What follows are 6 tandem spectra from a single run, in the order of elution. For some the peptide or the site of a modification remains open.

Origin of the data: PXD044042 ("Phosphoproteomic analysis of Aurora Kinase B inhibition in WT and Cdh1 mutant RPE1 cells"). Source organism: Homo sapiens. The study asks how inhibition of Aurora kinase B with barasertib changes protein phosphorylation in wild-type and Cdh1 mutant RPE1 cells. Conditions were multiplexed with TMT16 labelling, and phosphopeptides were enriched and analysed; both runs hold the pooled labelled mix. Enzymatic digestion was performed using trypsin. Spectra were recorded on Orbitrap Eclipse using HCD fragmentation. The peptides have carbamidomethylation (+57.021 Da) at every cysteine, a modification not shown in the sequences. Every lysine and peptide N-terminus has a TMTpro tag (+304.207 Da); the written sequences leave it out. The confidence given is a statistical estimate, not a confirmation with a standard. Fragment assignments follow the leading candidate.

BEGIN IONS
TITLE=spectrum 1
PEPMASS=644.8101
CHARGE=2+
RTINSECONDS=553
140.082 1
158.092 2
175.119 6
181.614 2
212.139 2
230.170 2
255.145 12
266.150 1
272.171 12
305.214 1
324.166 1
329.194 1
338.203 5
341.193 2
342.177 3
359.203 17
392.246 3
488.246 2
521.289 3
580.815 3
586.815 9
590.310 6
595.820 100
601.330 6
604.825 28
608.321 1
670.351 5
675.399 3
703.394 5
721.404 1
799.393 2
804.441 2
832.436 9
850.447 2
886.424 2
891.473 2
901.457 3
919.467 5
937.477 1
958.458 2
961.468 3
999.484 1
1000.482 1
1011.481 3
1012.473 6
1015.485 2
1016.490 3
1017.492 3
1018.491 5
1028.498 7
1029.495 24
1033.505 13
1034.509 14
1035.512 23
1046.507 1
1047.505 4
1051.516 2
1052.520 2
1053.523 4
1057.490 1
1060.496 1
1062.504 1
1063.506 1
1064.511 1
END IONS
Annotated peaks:
  175.119 y1
  272.171 y2
  359.203 y3
  488.246 y4
  601.330 y5
  392.246 b1
  521.289 b2
  158.092 y1-NH3
  255.145 y2-NH3
  341.193 y3-H2O
  342.177 y3-NH3
  670.351 y6-H3PO4
  799.393 y7-H3PO4
  590.310 b3-H3PO4
  703.394 b4-H3PO4
  832.436 b5-H3PO4
  919.467 b6-H3PO4
  595.820 precursor-H3PO4++
  305.214 cleaved tag
Candidate: SES[+79.9663]LESPR (prob. 0.98)
Elemental formula: C44[13C]7H87N12[15N]2O22P
Calculated mass: 1287.6033 Da
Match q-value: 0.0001

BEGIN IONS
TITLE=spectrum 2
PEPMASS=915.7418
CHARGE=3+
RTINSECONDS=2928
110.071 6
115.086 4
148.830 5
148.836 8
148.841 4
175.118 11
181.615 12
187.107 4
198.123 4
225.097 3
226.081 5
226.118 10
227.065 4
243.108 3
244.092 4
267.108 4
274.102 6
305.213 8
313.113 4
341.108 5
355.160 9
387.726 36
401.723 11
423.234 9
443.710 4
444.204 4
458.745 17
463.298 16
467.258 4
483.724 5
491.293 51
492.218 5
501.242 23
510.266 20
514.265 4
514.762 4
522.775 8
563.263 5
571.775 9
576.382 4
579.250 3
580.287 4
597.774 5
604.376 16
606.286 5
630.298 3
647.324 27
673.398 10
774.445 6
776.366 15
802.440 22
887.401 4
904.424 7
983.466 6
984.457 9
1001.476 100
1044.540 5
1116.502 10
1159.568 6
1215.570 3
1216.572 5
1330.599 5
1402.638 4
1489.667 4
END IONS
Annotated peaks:
  175.118 y1
  423.234 y3
  510.266 y4
  647.324 y5
  776.366 y6
  904.424 y7
  1001.476 y8
  501.242 y8++
  1116.502 y9
  1215.570 y10
  1330.599 y11
  491.293 b1
  604.376 b2
  630.298 y5-NH3
  887.401 y7-NH3
  443.710 y7-H2O++
  444.204 y7-NH3++
  983.466 y8-H2O
  984.457 y8-NH3
  673.398 b3-H3PO4
  802.440 b4-H3PO4
  1044.540 b6-H3PO4
  1159.568 b7-H3PO4
  463.298 a1
  576.382 a2
  198.123 int PQ-CO
  225.097 int HS
  226.081 int EN-H2O
  226.118 int PQ
  243.108 int NQ
  244.092 int EN
  267.108 int EH
  274.102 int DSA
  355.160 int PQE
  492.218 int PQEH
  579.250 int PQEHS
  110.071 imm(H)
  305.213 cleaved tag
  1216.572 y10 isotope
Candidate: WIS[+79.9663]ENQDSADVDPQEHSFTR (prob. 0.99)
Elemental formula: C108[13C]7H171N30[15N]2O44P
Calculated mass: 2744.2040 Da
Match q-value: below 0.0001

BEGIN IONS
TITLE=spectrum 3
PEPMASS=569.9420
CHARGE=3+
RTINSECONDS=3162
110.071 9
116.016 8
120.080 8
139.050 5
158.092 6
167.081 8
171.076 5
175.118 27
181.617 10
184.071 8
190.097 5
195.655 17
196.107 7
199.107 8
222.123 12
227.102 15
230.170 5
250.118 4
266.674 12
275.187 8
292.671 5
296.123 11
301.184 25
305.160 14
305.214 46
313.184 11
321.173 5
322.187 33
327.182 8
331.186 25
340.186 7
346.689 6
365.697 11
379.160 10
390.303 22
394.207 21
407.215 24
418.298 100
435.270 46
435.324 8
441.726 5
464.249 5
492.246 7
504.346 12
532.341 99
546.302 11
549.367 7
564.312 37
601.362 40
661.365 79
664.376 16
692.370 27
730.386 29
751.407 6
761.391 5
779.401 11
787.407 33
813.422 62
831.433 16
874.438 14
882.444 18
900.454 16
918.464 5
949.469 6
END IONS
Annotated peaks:
  175.118 y1
  322.187 y2
  435.270 y3
  564.312 y4
  661.365 y5
  331.186 y5++
  418.298 b1
  532.341 b2
  692.370 b3
  779.401 b4
  158.092 y1-NH3
  305.160 y2-NH3
  546.302 y4-H2O
  730.386 y6-H3PO4
  365.697 y6-H3PO4++
  831.433 y7-H3PO4
  918.464 y8-H3PO4
  761.391 b4-H2O
  949.469 b6-H3PO4
  390.303 a1
  504.346 a2
  664.376 a3
  751.407 a4
  199.107 int PE-CO
  227.102 int PE
  340.186 int PEI
  120.080 imm(F)
  305.214 cleaved tag
Candidate: LNCSTS[+79.9663]PEIFR (prob. 0.98)
Elemental formula: C64[13C]7H116N17[15N]2O25PS
Calculated mass: 1706.8024 Da

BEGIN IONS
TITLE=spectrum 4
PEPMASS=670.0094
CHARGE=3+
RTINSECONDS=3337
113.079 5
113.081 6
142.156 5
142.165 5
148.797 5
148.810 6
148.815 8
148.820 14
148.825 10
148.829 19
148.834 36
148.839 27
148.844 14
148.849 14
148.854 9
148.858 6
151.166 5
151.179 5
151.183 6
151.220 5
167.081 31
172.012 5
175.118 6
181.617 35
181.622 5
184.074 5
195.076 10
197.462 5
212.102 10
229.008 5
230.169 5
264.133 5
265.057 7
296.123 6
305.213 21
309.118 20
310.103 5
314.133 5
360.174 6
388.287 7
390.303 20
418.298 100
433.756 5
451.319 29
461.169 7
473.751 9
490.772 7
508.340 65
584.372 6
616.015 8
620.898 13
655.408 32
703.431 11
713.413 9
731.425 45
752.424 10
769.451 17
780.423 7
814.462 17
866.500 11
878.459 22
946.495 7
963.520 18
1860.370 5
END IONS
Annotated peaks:
  451.319 y1
  508.340 y2
  655.408 y3
  769.451 y4
  866.500 y5
  433.756 y5++
  418.298 b1
  731.425 b4
  878.459 b5
  752.424 y4-NH3
  584.372 b3-H2O
  713.413 b4-H2O
  814.462 b5-CH4SO
  390.303 a1
  703.431 a4
  212.102 int PN
  265.057 int PS[+79.9663]
  296.123 int PSE-H2O
  314.133 int PSE
  461.169 int PSEM[+15.9949]
  305.213 cleaved tag
Candidate: IPSEM[+15.9949]PS[+79.9663]PNFGK (prob. 0.99)
Elemental formula: C74[13C]14H141N16[15N]4O28PS
Calculated mass: 2007.0034 Da
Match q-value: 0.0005

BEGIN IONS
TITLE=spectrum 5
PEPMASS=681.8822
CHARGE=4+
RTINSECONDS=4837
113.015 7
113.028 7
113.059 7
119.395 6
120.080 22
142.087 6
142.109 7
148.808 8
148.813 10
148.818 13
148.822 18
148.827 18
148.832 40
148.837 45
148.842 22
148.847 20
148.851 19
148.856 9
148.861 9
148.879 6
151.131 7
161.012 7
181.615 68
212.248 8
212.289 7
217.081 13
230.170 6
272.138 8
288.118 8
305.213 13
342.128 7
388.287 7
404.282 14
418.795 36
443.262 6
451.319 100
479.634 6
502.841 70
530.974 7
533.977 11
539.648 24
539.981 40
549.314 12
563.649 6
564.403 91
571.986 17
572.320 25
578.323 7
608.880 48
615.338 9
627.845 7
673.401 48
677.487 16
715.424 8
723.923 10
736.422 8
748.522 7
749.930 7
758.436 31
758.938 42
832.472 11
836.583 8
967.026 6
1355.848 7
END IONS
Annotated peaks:
  451.319 y1
  564.403 y2
  677.487 y3
  748.522 y4
  404.282 b1
  836.583 b2
  418.795 b2++
  502.841 b4++
  608.880 b6++
  673.401 b7++
  723.923 b8++
  758.436 b9-H3PO4++
  217.081 int SE
  288.118 int SEA
  342.128 int PDE
  120.080 imm(F)
  305.213 cleaved tag
  758.938 b9-H3PO4++ isotope
Candidate: VKPAPDETS[+79.9663]FSEALLK (prob. 0.80); or VKPAPDET[+79.9663]SFSEALLK (prob. 0.10); or VKPAPDETSFS[+79.9663]EALLK (prob. 0.10)

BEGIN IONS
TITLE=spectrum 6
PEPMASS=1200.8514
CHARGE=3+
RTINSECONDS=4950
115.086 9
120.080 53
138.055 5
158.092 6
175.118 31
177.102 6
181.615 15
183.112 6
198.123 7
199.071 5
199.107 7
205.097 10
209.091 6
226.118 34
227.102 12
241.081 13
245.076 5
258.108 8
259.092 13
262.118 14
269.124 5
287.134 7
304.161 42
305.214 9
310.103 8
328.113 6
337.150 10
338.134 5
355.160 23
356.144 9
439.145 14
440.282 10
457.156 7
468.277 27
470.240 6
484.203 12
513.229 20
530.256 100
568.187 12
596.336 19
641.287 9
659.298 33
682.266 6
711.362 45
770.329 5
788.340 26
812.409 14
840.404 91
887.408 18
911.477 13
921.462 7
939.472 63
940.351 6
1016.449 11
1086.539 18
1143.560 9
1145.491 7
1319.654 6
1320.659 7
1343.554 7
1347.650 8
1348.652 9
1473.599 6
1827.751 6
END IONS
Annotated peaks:
  175.118 y1
  304.161 y2
  530.256 y4
  659.298 y5
  788.340 y6
  887.408 y7
  1016.449 y8
  1145.491 y9
  468.277 b1
  596.336 b2
  711.362 b3
  840.404 b4
  939.472 b5
  1086.539 b6
  1143.560 b7
  1347.650 b9
  158.092 y1-NH3
  287.134 y2-NH3
  513.229 y4-NH3
  641.287 y5-H2O
  770.329 y6-H2O
  1343.554 y11-H3PO4
  921.462 b5-H2O
  440.282 a1
  812.409 a4
  911.477 a5
  1319.654 a9
  177.102 int FG-CO
  198.123 int PQ-CO
  199.107 int EP-CO
  205.097 int FG
  209.091 int EP-H2O
  226.118 int PQ
  227.102 int EP
  241.081 int EE-H2O
  245.076 int DE
  258.108 int QE
  259.092 int EE
  262.118 int FGG
  337.150 int EPQ-H2O
  338.134 int EEP-H2O
  355.160 int EPQ
  356.144 int EEP
  484.203 int EPQE
  120.080 imm(F)
  305.214 cleaved tag
  1320.659 a9 isotope
  1348.652 b9 isotope
Candidate: YQDEVFGGFVTEPQEES[+79.9663]EEEVEEPEER (prob. 0.90); or YQDEVFGGFVT[+79.9663]EPQEESEEEVEEPEER (prob. 0.10)
Elemental formula: C146[13C]7H224N33[15N]2O63P
Calculated mass: 3599.5313 Da